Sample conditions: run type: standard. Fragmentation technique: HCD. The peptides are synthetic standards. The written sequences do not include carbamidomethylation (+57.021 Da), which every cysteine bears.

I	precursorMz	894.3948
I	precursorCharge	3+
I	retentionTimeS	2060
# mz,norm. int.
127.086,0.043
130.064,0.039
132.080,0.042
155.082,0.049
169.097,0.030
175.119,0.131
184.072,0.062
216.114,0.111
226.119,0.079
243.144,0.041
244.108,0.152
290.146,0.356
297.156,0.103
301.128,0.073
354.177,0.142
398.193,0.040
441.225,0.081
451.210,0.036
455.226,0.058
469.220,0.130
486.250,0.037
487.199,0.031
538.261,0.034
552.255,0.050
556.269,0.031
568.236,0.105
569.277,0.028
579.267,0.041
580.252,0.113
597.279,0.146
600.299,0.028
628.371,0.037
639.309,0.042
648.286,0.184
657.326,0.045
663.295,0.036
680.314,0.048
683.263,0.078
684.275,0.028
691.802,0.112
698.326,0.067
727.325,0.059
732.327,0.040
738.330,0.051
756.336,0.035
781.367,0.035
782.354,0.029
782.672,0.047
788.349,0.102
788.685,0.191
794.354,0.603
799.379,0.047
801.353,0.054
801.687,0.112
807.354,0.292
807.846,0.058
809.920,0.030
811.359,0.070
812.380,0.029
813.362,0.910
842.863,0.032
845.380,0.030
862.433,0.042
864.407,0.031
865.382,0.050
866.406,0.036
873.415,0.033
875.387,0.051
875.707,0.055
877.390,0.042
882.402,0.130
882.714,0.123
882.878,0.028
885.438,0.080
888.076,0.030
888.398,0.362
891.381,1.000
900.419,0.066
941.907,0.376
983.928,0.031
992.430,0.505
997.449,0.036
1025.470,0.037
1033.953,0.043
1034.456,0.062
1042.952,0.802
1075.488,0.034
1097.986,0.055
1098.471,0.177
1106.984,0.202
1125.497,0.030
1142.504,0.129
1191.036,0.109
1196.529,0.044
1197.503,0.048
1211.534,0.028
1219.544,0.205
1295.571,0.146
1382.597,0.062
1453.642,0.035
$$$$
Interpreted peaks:
127.086: internal GP-CO
155.082: internal GP
169.097: internal PA
175.119: y1
216.114: a2
226.119: internal GPA
244.108: b2
290.146: y2
297.156: internal PAQ
301.128: b3
354.177: internal GPAQ
441.225: a5
451.210: b5-H2O
469.220: b5
487.199: internal PACAS
568.236: y4
579.267: b6-H2O
580.252: b6-NH3
597.279: b6
600.299: internal PAQTTT
648.286: y10 2+
680.314: b7-H2O
683.263: y5
691.802: y11 2+
698.326: b7
727.325: y12 2+
781.367: b8-H2O
782.354: b8-NH3
794.354: y21 3+
799.379: b8
811.359: y6
813.362: y22 3+
842.863: y14 2+
875.387: y23 3+
882.402: b9-H2O
882.878: y15-NH3 2+
888.398: precursor-H2O 3+
891.381: y15 2+
900.419: b9
941.907: y16 2+
992.430: y17 2+
997.449: y7
1033.953: y18-H2O 2+
1034.456: y18-H2O 2+ 13C
1042.952: y18 2+
1097.986: y19-H2O 2+
1098.471: y19-NH3 2+
1106.984: y19 2+
1142.504: y20 2+
1191.036: y21 2+
1196.529: b22 2+
1219.544: y22 2+
1295.571: y10
1382.597: y11
1453.642: y12
Top candidate: GWGPAQTTTPACASPSNWKDYDDR
Confidence: very high
Molecular formula: C115H165N33O40S; Precursor mass error: +0.5 ppm; Matched intensity: 78%; Precursor neutral mass: 2680.163 Da